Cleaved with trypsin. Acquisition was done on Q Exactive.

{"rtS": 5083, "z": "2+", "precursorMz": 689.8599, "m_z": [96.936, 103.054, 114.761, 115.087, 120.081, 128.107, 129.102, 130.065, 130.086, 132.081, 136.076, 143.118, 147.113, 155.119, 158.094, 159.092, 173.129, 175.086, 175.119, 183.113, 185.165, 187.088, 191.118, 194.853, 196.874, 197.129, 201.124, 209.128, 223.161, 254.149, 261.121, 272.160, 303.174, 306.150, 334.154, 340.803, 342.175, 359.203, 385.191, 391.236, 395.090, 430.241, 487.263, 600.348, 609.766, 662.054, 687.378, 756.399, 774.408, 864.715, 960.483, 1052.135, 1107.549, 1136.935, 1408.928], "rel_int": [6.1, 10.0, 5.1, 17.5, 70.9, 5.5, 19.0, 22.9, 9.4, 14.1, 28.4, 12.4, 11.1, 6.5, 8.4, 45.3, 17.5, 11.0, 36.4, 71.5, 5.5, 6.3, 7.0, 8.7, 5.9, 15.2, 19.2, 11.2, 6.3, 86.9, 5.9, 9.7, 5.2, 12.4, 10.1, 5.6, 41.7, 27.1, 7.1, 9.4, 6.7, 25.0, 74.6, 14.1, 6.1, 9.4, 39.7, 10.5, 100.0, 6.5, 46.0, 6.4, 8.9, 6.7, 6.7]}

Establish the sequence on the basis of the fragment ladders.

With m/z 689.8599 and charge 2+, the precursor has a neutral mass of 1377.705 Da.

y series, C-terminal end first, starting from the mass of water plus a proton (19.018):
y1 175.119: +156.101 = R
y3 359.203: +184.084 = tentatively P + S, order unknown
y4 430.241: +71.038 = A
y5 487.263: +57.022 = G
y6 600.348: +113.085 = L/I
y7 687.378: +87.030 = S
y8 774.408: +87.030 = S
y9 960.483: +186.075 = W
y10 1107.549: +147.066 = F
Gap from the last y ion to MH+: 271.16 = a gap, left open

Start at 1.007 (a proton) and follow the b series from the N-terminus:
b2 201.124: +200.117 = tentatively L/I + S, or T + V, order unknown
b3 272.160: +71.036 = A

Sequence with mass gaps: (200.117 Da)AFWSSLGA(184.084 Da)R. L is written for L/I.

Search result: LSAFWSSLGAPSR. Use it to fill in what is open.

200.117 Da is LS, whose residues add up to 200.116.
184.084 Da is PS, whose residues add up to 184.085.
Calculated mass 1377.704 Da; observed 1377.705 Da.

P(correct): 99%
Peaks accounted for:
- 120.081: imm F
- 158.094: y1-NH3
- 159.092: imm W
- 173.129: a2
- 175.119: y1
- 183.113: b2-H2O
- 201.124: b2
- 254.149: b3-H2O
- 272.160: b3
- 334.154: int. FW
- 342.175: y3-NH3
- 359.203: y3
- 430.241: y4
- 487.263: y5
- 600.348: y6
- 687.378: y7
- 756.399: y8-H2O
- 774.408: y8
- 960.483: y9
- 1107.549: y10